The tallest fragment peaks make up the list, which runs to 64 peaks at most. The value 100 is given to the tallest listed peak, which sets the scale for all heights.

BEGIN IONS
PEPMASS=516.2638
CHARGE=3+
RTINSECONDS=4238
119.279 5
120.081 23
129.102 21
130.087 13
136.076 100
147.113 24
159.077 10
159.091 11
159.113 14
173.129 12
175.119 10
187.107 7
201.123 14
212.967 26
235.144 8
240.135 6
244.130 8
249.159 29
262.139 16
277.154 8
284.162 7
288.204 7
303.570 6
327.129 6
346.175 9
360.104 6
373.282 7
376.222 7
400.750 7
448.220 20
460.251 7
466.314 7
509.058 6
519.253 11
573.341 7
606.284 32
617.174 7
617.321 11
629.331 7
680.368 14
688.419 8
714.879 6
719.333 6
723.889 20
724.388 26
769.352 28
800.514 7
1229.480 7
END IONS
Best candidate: LYVTTSLYSAWDK
Match confidence: high
Monoisotopic mass: 1545.7715 Da
Error: -1.3 ppm
Explained intensity: 55%
Bonds covered: 8 of 12
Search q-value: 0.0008
From protein: Methanethiol oxidase (SELENBP1, Q2KJ32)
Location: 399-411
Precursor neutral mass: 1545.770 Da
Order not fixed by the main ion series: L1-Y2, T4-L7
Peak assignments: imm Y (136.076) | y5 (606.284) | a2 (249.159) | y6 (769.352) | y1 (147.113) | y1-H2O (129.102) | y3 (448.220) | y2 (262.139) | int VT (201.123) | y1-NH3 (130.087) | int VT-CO (173.129) | imm W (159.091) | y4 (519.253) | int SA (159.077) | b2 (277.154) | y2-H2O (244.130) | b3 (376.222)

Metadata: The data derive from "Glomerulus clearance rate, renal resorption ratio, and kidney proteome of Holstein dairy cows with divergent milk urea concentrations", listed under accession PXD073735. organism=Bos taurus. Conditions of this sample: strain: German Holstein; material: kidney cortex and medulla; medium: total mixed ration, 15% crude protein. The peptides result from digestion with trypsin. Which instrument? Q Exactive HF.